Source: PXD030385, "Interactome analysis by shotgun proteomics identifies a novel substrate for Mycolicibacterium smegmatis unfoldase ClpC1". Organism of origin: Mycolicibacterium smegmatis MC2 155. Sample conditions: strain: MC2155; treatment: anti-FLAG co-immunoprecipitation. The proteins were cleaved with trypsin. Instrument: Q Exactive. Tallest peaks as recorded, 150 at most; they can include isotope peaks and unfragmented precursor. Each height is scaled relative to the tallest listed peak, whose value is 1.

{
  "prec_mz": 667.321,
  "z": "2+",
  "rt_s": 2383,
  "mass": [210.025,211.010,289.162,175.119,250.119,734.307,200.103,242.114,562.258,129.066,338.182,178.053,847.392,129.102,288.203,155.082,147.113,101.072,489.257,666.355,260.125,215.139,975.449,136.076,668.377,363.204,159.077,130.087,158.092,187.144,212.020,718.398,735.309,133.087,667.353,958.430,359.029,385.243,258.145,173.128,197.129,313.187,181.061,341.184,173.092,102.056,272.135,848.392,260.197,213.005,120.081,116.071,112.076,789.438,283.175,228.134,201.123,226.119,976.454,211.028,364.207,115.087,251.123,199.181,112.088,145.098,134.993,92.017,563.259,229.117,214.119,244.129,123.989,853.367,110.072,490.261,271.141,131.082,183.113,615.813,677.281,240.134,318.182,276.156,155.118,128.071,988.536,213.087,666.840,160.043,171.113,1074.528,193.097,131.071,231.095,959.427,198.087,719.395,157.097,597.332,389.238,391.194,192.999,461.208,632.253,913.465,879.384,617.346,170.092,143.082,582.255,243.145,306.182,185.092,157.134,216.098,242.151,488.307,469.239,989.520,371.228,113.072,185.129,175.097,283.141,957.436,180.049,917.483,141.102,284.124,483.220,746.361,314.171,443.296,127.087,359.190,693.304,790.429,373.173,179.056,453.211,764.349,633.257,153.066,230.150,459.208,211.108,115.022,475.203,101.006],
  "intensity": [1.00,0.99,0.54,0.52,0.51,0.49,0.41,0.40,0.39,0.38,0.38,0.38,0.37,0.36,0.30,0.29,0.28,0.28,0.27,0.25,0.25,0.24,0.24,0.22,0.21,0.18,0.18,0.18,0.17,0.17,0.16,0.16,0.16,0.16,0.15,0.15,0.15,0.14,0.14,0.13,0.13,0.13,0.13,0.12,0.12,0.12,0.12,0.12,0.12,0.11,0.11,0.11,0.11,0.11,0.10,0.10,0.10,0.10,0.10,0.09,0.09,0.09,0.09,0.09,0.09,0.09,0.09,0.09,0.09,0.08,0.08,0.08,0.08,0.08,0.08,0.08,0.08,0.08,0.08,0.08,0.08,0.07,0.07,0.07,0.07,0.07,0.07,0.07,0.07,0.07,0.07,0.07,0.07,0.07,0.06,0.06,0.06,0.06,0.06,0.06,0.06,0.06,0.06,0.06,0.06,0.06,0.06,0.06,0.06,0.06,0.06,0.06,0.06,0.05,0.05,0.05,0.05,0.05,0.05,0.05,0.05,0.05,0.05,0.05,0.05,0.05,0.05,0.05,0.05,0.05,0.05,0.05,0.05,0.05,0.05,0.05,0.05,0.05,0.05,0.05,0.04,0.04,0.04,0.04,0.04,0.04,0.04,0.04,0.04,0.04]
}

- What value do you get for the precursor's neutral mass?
  The expression (m/z − 1.00728) × 2 evaluates to 1332.627 Da.

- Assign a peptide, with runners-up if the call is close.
  - TGTVQLGDTGDNR (confidence 99%)

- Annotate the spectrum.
  101.072 → Q immonium
112.088 → R-NH3 immonium
131.082 → a2
158.092 → y1-NH3
159.077 → b2
175.119 → y1
240.134 → int(GTV-H2O)
242.114 → b3-H2O
258.145 → int(GTV)
260.125 → b3
272.135 → y2-NH3
289.162 → y2
341.184 → b4-H2O
359.190 → b4
461.208 → y4
469.239 → b5-H2O
562.258 → y5
563.259 → y5 iso1
677.281 → y6
734.307 → y7
735.309 → y7 iso1
847.392 → y8
848.392 → y8 iso1
957.436 → y9-H2O
958.430 → y9-NH3
959.427 → y9-NH3 iso1
975.449 → y9
976.454 → y9 iso1
1074.528 → y10

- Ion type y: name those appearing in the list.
  y1, y2, y4, y5, y6, y7, y8, y9 and y10.

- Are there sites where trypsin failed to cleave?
  No site was missed.